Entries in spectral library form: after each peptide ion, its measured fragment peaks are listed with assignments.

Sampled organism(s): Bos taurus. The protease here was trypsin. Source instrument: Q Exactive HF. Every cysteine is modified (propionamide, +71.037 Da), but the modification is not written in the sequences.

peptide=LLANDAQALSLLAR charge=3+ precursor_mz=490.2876
112.662 / 138 | 114.602 / 140 | 120.081 / 321
129.102 / 364 | 136.075 / 547 | 175.119 / 571 = y1+
180.537 / 138 | 182.832 / 145 | 194.707 / 146
199.181 / 421 = a2+ | 227.174 / 144 = b2+ | 246.158 / 170 = y2+
249.160 / 200 | 299.174 / 126 | 303.562 / 269
359.239 / 264 = y3+ | 370.146 / 135 | 436.375 / 147
472.328 / 327 = y4+ | 503.294 / 171 | 559.354 / 1000 = y5+
672.431 / 232 = y6+ | 743.476 / 196 = y7+ | 797.399 / 184 = b8+
946.619 / 130 | 1145.970 / 148
P(correct): 99%